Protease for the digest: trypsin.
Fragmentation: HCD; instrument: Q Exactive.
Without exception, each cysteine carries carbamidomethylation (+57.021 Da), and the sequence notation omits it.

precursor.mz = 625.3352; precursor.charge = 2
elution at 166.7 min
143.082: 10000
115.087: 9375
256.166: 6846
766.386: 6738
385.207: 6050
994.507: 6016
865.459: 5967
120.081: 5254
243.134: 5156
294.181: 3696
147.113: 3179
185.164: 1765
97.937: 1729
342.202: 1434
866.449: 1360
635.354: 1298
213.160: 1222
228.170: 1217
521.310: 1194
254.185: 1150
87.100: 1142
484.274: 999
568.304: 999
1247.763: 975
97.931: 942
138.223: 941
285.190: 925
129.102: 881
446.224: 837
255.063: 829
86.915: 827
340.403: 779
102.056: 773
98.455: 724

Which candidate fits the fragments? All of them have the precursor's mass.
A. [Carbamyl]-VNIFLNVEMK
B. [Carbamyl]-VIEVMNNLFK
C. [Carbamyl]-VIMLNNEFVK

Option B.

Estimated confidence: 0.90
Fragment ions: 147.113 y1, 294.181 y2, 521.310 y4, 635.354 y5, 766.386 y6, 865.459 y7, 994.507 y8, 143.082 b1, 256.166 b2, 385.207 b3, 484.274 b4, 129.102 y1-H2O, 115.087 a1, 228.170 a2, 243.134 internal IE, 342.202 internal IEV, 102.056 immonium E, 120.081 immonium F